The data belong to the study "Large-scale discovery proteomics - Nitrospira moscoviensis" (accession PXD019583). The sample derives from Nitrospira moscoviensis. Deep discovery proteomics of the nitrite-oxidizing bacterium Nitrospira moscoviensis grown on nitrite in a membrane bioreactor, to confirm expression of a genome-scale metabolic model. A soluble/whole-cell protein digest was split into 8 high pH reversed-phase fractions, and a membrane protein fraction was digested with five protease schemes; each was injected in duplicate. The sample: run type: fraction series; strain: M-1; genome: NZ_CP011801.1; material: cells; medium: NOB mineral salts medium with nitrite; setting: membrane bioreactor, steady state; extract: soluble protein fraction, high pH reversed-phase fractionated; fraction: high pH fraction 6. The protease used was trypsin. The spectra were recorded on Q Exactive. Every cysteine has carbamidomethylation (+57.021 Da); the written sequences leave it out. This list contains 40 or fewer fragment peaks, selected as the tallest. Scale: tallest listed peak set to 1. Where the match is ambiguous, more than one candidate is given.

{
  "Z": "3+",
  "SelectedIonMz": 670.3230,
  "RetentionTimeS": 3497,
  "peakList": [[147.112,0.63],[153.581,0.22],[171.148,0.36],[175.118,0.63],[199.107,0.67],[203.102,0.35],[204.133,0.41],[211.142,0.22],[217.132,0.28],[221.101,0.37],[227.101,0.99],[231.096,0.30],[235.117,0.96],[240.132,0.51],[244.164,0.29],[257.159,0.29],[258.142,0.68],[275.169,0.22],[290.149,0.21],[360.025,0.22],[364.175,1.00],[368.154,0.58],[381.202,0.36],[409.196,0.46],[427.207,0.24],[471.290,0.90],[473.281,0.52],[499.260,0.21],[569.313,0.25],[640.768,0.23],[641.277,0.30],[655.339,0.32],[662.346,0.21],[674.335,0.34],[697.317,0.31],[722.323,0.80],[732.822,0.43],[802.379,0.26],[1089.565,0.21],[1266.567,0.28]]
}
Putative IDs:
* TEHM[+15.9949]FFAEDRIPIMQK (prob. 90%)
Modifications: oxidation on M4 | Formula: C89H137N23O26S2 | Monoisotopic mass: 2007.9547 Da | Precursor mass error: -3.7 ppm | Bond coverage: 7 of 15 | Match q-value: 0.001 | Organism: Nitrospira moscoviensis | Neutral mass: 2007.947 Da
Assigned peaks:
y1: 147.112
a2: 203.102
b2: 231.096
y2-H2O: 257.159
y2-NH3: 258.142
y2: 275.169
b3: 368.154
b10++: 640.768
b11++: 697.317
b13++: 802.379